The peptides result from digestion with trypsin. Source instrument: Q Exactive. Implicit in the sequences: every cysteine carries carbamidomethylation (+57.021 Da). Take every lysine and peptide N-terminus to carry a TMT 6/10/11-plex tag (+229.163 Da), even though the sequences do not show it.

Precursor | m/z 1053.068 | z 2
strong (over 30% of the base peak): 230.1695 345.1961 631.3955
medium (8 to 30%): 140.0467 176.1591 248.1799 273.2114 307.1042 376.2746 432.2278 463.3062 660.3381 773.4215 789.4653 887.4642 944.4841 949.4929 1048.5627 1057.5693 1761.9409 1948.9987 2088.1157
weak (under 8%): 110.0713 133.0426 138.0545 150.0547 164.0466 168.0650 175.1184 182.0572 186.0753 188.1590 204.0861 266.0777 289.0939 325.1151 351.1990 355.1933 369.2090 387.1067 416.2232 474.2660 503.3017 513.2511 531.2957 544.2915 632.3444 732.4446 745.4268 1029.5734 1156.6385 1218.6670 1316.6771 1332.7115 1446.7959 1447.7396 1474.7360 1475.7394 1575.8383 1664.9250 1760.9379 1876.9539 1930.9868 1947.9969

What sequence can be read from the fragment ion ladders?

The precursor at m/z 1053.068 with charge 2+ has a neutral mass of 2104.121 Da.

y ladder, read from the C-terminal end, beginning with water plus a proton (19.018):
y1 376.2746: +357.2568 = K(+229.16)
y2 463.3062: +87.0316 = S
y4 631.3955: +168.0893 = a gap (could be A + P, in either order)
y5 732.4446: +101.0491 = T
y6 789.4653: +57.0207 = G
y7 949.4929: +160.0276 = C(+57.02)
y8 1048.5627: +99.0698 = V
y10 1218.6670: +170.1043 = a gap (could be A + V, or G + L/I, in either order)
y11 1332.7115: +114.0445 = N
y? 1760.9379: +428.2264 = an open gap
From the last y ion to the intact peptide (MH+): 344.19 = a mass that would fit D, after taking off the terminal +229.16

With a proton (1.007) as the starting point, the b ladder from the N-terminus reads:
b1 345.1961: +344.1888 = a mass that would fit D, after taking off the terminal +229.16
b2 432.2278: +87.0317 = S
b3 531.2957: +99.0679 = V
b4 660.3381: +129.0424 = E
b5 773.4215: +113.0834 = L/I
b6 887.4642: +114.0427 = N
b7 944.4841: +57.0199 = G
b8 1057.5693: +113.0852 = L/I
b9 1156.6385: +99.0692 = V
b10 1316.6771: +160.0386 = C(+57.02)
b12 1474.7360: +158.0589 = a gap (could be A + S, or G + T, in either order)

What the steps support is [gap 344.1888]SVELNGLVCGT[gap 168.0893]SK; they leave the rest open. Leu and Ile weigh the same, so both are written L.

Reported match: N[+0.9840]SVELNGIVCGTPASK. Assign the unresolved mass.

[+229.1629]-N[+0.9840] weighs 344.190, for the gap of 344.1888.
PA weighs 168.090, for the gap of 168.0893.
The peptide's calculated mass is 2104.124 Da.

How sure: confident
Labelled peaks: b1 345.20, cleaved tag 230.17, y4 631.40, y1 376.27, b4 660.34, y2 463.31, y7 949.49, b7 944.48, b8 1057.57, y8 1048.56, y6 789.47, b2 432.23, b6 887.46, b5 773.42, b9 1156.64, b3 531.30, a3 503.30, a4 632.34, a8 1029.57, y5 732.44, y10 1218.67, imm(C(cam)) 133.04, y11 1332.71, a5 745.43, b12 1474.74, b10 1316.68, y15 1760.94